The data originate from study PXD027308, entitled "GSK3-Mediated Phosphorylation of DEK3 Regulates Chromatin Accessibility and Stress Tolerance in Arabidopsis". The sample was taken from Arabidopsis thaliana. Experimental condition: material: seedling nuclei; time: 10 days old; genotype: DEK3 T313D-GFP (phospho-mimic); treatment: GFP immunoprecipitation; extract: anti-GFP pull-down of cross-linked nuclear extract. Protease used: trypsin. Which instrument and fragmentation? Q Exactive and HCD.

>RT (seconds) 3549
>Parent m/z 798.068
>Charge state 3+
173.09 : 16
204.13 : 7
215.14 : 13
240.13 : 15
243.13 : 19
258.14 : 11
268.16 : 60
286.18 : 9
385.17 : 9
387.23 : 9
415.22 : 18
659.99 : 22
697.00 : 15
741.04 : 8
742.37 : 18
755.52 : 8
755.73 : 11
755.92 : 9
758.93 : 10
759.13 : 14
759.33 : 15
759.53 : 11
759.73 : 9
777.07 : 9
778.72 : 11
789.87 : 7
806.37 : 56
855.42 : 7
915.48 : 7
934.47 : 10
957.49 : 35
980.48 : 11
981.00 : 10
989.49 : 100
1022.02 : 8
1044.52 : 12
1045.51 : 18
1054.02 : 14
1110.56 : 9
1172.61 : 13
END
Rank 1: ATIEPTAN[+0.9840]KTTSLEKPSEAM[+15.9949]AGK
Confidence in the match: 0.75
Not ruled out: other, 0.25
Observed mass: 2391.182 Da
What each peak is: y2 204.13, y8 806.37, y9 934.47, y19^2 989.49, y20^2 1054.02, y21^2 1110.56, b2 173.09, b3 286.18, b4 415.22, y3-NH3 258.14, y8-CH4SO 742.37, y19-CH4SO^2 957.49, y19-H2O^2 980.48, b3-H2O 268.16, a4 387.23, TI internal 215.14, IE internal 243.13, PTAN[+0.9840] internal 385.17